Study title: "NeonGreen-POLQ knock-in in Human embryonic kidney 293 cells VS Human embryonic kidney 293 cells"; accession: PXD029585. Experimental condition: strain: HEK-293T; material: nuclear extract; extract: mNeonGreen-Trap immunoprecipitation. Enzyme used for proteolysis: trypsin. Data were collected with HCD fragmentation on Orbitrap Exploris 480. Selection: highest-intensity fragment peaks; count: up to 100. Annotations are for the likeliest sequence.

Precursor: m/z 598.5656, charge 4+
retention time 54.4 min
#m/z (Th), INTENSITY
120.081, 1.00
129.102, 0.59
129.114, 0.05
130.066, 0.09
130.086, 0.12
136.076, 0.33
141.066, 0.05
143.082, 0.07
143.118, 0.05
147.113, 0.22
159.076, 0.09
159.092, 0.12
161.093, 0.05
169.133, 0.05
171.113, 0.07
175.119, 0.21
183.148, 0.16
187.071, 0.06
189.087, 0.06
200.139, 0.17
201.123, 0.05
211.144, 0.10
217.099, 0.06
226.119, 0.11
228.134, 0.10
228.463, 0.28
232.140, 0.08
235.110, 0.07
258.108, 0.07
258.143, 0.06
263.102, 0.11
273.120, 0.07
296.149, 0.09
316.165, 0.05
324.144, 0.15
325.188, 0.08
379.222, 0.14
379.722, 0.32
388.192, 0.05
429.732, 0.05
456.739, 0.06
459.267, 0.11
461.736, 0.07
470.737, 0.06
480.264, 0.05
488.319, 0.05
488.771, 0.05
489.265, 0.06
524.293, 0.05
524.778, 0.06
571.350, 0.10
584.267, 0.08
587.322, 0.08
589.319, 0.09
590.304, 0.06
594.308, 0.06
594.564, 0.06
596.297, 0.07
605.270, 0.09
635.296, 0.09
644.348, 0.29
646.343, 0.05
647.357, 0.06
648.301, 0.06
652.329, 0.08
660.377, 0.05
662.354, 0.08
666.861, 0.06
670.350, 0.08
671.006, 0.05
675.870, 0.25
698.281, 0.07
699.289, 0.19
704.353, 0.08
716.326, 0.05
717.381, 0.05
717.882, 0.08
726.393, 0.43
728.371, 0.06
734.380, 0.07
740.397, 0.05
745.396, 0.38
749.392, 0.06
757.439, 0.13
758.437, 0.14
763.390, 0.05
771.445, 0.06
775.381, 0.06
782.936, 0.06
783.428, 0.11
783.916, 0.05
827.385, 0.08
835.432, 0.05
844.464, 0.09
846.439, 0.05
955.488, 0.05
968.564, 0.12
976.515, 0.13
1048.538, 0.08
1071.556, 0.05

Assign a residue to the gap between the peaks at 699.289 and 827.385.
It works out to 128.096, which fits lysine (K) (residue mass 128.095).

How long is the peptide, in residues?
The peptide has 21 residues.

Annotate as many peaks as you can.
147.113: y1, 976.515: y9, 488.771: y9++, 524.293: y10++, 647.357: y12++, 675.870: y13++, 726.393: y14++, 782.936: y15++, 324.144: b2, 584.267: b4, 699.289: b5, 827.385: b6, 470.737: b7++, 589.319: b15+++, 671.006: b18+++, 129.102: y1-H2O, 130.086: y1-NH3, 480.264: y9-NH3++, 666.861: y13-H2O++, 717.381: y14-H2O++, 717.882: y14-NH3++, 635.296: b5-CH4SO, 763.390: b6-CH4SO, 461.736: b7-H2O++, 590.304: b10-H2O++, 296.149: a2, 594.308: prec-NH3++++, 258.143: int(TGV), 316.165: int(FAP), 120.081: imm(F), 129.114: imm(R), 159.092: imm(W), 594.564: prec-NH3++++ iso1

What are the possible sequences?
HWM[Oxidation]LDKLTGVFAPRPSTGPHK
Confidence: very high, 99%